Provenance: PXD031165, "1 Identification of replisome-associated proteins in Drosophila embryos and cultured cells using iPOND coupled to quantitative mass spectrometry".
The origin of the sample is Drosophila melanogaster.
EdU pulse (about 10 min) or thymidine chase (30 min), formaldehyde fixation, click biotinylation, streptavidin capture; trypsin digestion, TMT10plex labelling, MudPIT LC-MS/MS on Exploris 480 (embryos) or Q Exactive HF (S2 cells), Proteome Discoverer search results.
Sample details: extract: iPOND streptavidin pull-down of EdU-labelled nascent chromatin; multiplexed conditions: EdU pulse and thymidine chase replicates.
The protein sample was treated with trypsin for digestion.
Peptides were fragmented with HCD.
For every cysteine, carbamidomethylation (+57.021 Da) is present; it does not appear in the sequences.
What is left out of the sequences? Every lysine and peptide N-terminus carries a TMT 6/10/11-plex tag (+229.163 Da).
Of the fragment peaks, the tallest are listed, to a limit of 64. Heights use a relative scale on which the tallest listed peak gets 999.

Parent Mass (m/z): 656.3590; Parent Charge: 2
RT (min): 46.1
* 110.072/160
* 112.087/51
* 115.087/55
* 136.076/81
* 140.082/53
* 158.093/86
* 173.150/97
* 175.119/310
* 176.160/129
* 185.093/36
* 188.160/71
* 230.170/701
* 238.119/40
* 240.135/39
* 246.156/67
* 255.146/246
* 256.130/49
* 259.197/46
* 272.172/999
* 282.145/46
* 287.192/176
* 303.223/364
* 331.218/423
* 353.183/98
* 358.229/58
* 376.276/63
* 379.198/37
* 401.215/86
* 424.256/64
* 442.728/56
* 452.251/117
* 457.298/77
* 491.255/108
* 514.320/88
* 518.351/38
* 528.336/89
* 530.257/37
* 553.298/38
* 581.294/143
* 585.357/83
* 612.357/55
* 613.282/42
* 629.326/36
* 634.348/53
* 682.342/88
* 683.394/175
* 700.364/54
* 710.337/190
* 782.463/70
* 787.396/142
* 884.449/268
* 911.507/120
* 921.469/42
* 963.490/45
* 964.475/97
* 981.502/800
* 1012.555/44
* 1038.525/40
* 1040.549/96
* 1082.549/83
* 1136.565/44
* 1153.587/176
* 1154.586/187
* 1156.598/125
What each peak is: 112.087 imm R-NH3, 158.093 y1-NH3, 175.119 y1, 185.093 internal PS, 230.170 cleaved tag, 238.119 internal PSA-H2O, 255.146 y2-NH3, 256.130 internal PSA, 272.172 y2, 282.145 internal PPS, 303.223 a1, 331.218 b1, 353.183 internal PPSA, 401.215 y3, 442.728 y8 2+, 452.251 internal PPSAV, 491.255 y9 2+, 530.257 y4, 581.294 internal PPSAVE, 612.357 b4, 613.282 internal PSAVEE, 629.326 y5, 683.394 b5, 700.364 y6, 782.463 b6, 787.396 y7, 884.449 y8, 911.507 b7, 963.490 y9-H2O, 964.475 y9-NH3, 981.502 y9, 1012.555 a8, 1040.549 b8
Leading candidate: TPPSAVEEPR
Match confidence: secure
PTMs: only the fixed ones | Elemental formula: C54[13C]4H95N14[15N]O19 | Precursor error: +0.1 ppm | Matched intensity: 70% | Cleavages seen: 9 of 9 | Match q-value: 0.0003 | Taxon: Drosophila melanogaster | Neutral mass: 1310.703 Da | Cleavage: one end was not made by the enzyme | Residues whose order the peaks leave open: none